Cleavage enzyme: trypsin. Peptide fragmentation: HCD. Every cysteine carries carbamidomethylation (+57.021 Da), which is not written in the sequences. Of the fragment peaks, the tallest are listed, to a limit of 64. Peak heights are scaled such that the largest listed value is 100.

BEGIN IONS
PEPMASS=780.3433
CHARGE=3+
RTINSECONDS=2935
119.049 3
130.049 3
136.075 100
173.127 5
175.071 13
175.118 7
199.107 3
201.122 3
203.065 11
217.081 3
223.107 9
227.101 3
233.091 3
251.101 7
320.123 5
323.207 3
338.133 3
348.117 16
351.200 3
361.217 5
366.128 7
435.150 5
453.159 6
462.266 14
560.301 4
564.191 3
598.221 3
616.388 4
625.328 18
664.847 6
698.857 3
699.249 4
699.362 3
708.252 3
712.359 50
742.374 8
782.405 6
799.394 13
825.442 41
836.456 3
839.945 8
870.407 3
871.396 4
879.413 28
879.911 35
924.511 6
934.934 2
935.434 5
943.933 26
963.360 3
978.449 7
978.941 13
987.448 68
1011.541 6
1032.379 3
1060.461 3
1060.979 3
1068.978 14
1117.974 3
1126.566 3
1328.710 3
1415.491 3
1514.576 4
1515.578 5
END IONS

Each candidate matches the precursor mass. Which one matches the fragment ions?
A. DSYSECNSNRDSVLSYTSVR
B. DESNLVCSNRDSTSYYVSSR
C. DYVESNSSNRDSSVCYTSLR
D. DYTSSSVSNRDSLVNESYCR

Best fit: A
Matched b and y fragment ions: 21 for A, 1 for B, 1 for C and 1 for D.

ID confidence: 0.99
Peak labels: {"imm(Y)": 136.075, "y17 2+": 987.448, "y6": 712.359, "y7": 825.442, "y15 2+ isotope": 879.911, "y15 2+": 879.413, "y16 2+": 943.933, "y5": 625.328, "b3-H2O": 348.117, "y4": 462.266, "y18 2+": 1068.978, "y14 2+": 799.394, "a2": 175.071, "y17-NH3 2+": 978.941, "b2": 203.065, "int. SY-CO": 223.107, "y13 2+": 742.374, "y1": 175.118, "y17-H2O 2+": 978.449, "int. SY": 251.101, "b3": 366.128, "y8": 924.511, "b4": 453.159, "y9": 1011.541, "y16-H2O 2+ isotope": 935.434, "int. LS-CO": 173.127, "b4-H2O": 435.150, "y3": 361.217, "b13 isotope": 1515.578, "b13": 1514.576, "b12-H2O 2+": 699.249, "y12 2+ isotope": 699.362, "int. SY-H2O": 233.091, "y12 2+": 698.857, "int. LS": 201.122, "b5-H2O": 564.191, "b10-H2O 2+": 598.221, "y10": 1126.566, "y18-NH3 2+": 1060.461, "a3": 338.133, "y15-H2O 2+": 870.407, "int. SE": 217.081, "b12 2+": 708.252, "y16-H2O 2+": 934.934}